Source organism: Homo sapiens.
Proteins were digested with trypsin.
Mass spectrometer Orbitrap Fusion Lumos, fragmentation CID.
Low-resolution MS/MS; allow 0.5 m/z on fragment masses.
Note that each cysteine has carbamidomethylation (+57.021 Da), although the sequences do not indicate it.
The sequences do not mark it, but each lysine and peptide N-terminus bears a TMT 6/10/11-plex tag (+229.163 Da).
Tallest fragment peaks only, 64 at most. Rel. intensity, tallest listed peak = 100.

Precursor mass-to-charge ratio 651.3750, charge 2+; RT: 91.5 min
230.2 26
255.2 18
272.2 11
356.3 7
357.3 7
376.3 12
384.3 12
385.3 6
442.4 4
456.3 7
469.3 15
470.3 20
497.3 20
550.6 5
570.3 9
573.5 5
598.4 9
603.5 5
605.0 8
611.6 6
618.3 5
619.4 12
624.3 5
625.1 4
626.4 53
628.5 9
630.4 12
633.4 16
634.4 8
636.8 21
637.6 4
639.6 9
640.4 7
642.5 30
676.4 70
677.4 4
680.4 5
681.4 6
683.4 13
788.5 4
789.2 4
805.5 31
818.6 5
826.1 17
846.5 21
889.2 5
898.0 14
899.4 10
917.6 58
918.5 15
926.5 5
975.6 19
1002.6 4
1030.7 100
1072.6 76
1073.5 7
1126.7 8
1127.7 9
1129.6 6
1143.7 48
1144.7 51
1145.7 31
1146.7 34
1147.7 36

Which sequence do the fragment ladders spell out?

A neutral mass of 1300.735 Da follows from the precursor at m/z 651.3750 with charge 2+.

y ladder from the C-terminus, baseline water + proton = 19.018:
y2 272.2: +253.2 = perhaps P + R (order unknown)
y3 385.3: +113.1 = L/I
y4 456.3: +71.0 = A
y5 619.4: +163.1 = Y
y6 676.4: +57.0 = G
y7 805.5: +129.1 = E
y8 918.5: +113.0 = L/I
y9 975.6: +57.1 = G
Whole peptide (MH+) minus the last y ion: 326.1 = P with the terminal +229.16

The b ladder begins at 1.007 (a proton) and is read from the N-terminus:
b2 384.3: +383.3 = perhaps G + P, after taking off the terminal +229.16 (order unknown)
b3 497.3: +113.0 = L/I
b4 626.4: +129.1 = E
b5 683.4: +57.0 = G
b6 846.5: +163.1 = Y
b7 917.6: +71.1 = A
b8 1030.7: +113.1 = L/I
b9 1127.7: +97.0 = P
Last b ion to MH+ minus water: 156.0 = R

This spectrum was matched to PGLEGYALPR, which has a computed mass of 1300.734 Da. Telling L from I takes more than these masses.

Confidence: 99%
Peak annotations:
* 255.2 = y(2)-NH3
* 272.2 = y(2)
* 356.3 = a(2)
* 384.3 = b(2)
* 385.3 = y(3)
* 456.3 = y(4)
* 469.3 = a(3)
* 497.3 = b(3)
* 598.4 = a(4)
* 619.4 = y(5)
* 626.4 = b(4)
* 642.5 = p-H2O++
* 676.4 = y(6)
* 677.4 = y(6) isotope
* 683.4 = b(5)
* 788.5 = y(7)-NH3
* 805.5 = y(7)
* 846.5 = b(6)
* 917.6 = b(7)
* 918.5 = y(8)
* 975.6 = y(9)
* 1002.6 = a(8)
* 1030.7 = b(8)
* 1127.7 = b(9)